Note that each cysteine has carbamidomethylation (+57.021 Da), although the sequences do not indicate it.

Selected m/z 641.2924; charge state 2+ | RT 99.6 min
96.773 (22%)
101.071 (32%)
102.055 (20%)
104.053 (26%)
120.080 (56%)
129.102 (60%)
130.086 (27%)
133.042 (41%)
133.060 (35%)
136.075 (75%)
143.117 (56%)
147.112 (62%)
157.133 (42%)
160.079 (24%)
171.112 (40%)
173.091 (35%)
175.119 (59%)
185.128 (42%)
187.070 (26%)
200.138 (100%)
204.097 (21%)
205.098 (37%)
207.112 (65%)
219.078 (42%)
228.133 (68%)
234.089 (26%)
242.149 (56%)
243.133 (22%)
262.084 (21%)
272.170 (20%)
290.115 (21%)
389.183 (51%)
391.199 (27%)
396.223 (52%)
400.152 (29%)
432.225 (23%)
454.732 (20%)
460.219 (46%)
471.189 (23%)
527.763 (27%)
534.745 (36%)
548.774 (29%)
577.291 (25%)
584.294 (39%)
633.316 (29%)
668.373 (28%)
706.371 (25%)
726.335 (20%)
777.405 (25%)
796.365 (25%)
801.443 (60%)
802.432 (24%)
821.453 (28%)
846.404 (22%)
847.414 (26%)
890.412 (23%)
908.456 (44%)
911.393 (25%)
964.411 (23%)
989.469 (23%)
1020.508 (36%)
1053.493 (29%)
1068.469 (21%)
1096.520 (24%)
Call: CTNEAVM[Oxidation]EALK
Estimated confidence: fairly high
Theoretical neutral mass: 1280.5741 Da; Mass error: -3.0 ppm; Matched intensity: 16%
What each peak is: 102.055 imm E, 104.053 imm M, 129.102 y1-H2O, 130.086 y1-NH3, 133.042 a1, 147.112 y1, 234.089 a2, 262.084 b2, 706.371 y6, 777.405 y7, 1020.508 y9

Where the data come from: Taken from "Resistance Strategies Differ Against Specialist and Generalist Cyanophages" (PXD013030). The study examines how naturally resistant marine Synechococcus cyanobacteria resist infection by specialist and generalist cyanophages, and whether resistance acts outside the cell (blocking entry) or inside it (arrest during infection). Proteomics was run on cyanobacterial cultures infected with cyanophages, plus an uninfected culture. Recorded for this sample: organism: Synechococcus; treatment: cyanophage infection. The peptides come from proteins digested with trypsin. Spectra were recorded on Q Exactive using HCD fragmentation.